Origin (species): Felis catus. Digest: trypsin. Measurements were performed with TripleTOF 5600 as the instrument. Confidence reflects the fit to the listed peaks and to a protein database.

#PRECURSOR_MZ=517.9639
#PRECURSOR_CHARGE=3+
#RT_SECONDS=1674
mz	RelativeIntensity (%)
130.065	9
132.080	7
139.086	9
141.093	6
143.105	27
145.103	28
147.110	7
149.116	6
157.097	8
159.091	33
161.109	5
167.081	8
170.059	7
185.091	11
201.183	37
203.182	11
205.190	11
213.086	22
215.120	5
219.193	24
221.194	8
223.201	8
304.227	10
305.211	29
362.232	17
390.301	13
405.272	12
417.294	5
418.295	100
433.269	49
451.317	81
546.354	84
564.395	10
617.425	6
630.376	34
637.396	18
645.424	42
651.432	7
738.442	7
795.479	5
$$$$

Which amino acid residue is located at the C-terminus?
That is lysine (K).

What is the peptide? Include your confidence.
[iTRAQ8plex]-IPDPSTWK[iTRAQ8plex]
Est. probability: 90%

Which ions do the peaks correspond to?
m/z 159.091: immonium W
m/z 305.211: intact tag
m/z 390.301: a(1)
m/z 418.295: b(1)
m/z 451.317: y(1)
m/z 630.376: b(3)
m/z 637.396: y(2)
m/z 738.442: y(3)

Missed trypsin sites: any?
Zero.